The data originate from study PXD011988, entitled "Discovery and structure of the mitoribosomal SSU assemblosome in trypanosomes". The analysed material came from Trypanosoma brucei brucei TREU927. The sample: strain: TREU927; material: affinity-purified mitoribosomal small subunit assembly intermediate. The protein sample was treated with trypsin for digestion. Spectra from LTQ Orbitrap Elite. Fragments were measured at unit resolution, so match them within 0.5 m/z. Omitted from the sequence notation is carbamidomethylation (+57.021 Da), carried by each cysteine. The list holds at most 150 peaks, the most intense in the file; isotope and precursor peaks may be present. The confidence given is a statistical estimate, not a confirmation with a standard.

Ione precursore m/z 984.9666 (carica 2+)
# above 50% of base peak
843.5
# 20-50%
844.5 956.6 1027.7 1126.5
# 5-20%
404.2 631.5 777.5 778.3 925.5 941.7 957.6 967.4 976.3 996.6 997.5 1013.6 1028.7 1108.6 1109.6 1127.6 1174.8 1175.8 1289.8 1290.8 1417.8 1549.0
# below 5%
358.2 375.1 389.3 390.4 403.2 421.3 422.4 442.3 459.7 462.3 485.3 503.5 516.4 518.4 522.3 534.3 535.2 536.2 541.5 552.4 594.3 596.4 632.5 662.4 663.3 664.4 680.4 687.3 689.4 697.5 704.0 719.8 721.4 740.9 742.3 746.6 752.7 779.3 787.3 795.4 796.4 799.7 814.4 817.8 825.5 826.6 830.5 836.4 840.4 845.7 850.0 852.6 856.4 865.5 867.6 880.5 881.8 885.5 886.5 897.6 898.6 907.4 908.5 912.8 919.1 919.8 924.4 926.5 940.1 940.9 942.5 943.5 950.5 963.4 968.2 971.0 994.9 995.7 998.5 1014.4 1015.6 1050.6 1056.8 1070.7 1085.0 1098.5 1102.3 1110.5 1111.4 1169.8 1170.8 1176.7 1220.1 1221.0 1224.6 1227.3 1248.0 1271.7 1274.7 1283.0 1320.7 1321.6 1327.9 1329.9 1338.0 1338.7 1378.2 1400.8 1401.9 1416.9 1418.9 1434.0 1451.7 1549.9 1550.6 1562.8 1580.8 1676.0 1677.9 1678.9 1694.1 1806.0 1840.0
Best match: QYEMQDFALPDLELEK
Estimated confidence: very high
PTMs: none; Molecular formula: C88H133N19O30S; Monoisotopic mass: 1967.9186 Da; Intensity explained: 76%; Cleavages seen: 11 of 15; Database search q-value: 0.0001; Protein: Rhodanese domain-containing protein (Tb06.30P15.560, Q586G5); Position in protein: 215-230; Taxon: Trypanosoma brucei; Precursor neutral mass: 1967.919 Da; Order taken from the database: Q1-Y2, P10-D11, L14-K16
Peak annotations: y7 (843.5) | y8 (956.6) | y7 isotope (844.5) | b9 (1126.5) | y9 (1027.7) | y10 (1174.8) | y8 isotope (957.6) | b9-NH3 (1109.6) | b6-NH3 (778.3) | b9-H2O (1108.6) | y11 (1289.8) | b8-NH3 (996.6) | b9 isotope (1127.6) | y11 isotope (1290.8) | b6-H2O (777.5) | precursor-H2O++ (976.3) | y10 isotope (1175.8) | y9 isotope (1028.7) | y5 (631.5) | b7-NH3 (925.5) | b8-NH3 isotope (997.5) | b3-NH3 (404.2) | y13 (1549.0) | y12 (1417.8) | b8 (1013.6) | b6-NH3 isotope (779.3) | y4 (518.4) | b5-NH3 (663.3) | y13 isotope (1549.9) | y14 isotope (1678.9) | b11-H2O (1320.7) | y14 (1677.9) | b7-NH3 isotope (926.5) | b7-H2O (924.4) | b4-NH3 (535.2) | b9-NH3 isotope (1110.5) | y5 isotope (632.5) | y12 isotope (1418.9) | b3 (421.3) | b12 (1451.7) | b5 (680.4) | b4-H2O (534.3) | y3 (389.3) | y7-H2O (825.5) | b5-NH3 isotope (664.4) | b5-H2O (662.4) | b8 isotope (1014.4) | y7-H2O isotope (826.6)